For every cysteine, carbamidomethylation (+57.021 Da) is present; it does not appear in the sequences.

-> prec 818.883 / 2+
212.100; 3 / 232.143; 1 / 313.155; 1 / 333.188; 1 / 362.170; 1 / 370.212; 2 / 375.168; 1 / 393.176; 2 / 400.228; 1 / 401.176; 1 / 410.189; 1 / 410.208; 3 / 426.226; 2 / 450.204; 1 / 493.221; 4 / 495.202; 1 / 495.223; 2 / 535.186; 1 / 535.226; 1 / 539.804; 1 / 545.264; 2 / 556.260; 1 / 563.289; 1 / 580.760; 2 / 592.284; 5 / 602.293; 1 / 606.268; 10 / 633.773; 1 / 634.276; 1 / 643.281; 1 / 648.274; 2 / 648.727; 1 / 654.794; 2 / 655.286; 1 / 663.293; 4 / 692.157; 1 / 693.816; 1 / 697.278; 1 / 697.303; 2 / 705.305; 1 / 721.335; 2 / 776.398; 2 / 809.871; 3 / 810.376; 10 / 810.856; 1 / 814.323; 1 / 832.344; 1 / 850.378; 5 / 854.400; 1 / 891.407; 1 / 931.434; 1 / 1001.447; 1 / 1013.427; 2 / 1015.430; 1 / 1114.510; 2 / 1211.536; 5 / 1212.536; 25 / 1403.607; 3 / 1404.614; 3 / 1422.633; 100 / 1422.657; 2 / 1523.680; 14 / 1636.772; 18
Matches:
#1 ITPNPTYEEVCTGR 0.99
Modified residues: only the fixed ones
Elemental formula: C69H109N19O25S
Monoisotopic mass: 1635.7563 Da
Backbone bonds with an ion: 11 of 13
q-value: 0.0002
From protein: Peptide methionine sulfoxide reductase MsrA 1 (msrA1, Q9A9I6)
Protein positions: 79-92
Neutral mass: 1635.751 Da
Matched peaks: y12+ at 1422.633; parent+ at 1636.772; y13+ at 1523.680; y10++ at 606.268; parent-NH3++ at 810.376; y10+ at 1211.536; y5+ at 592.284; y7+ at 850.378; y4+ at 493.221; y11++ at 663.293; y12-H2O+ at 1404.614; parent-H2O++ at 809.871; y6+ at 721.335; y8+ at 1013.427; y3+ at 333.188; y2+ at 232.143; internal PTY at 362.170

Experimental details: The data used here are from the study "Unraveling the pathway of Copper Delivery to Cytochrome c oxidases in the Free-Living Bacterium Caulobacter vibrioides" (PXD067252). This sample is of Caulobacter vibrioides NA1000 origin. Experimental condition: strain: NA1000; material: whole cells. The digestion used trypsin. Spectra were acquired on timsTOF Pro.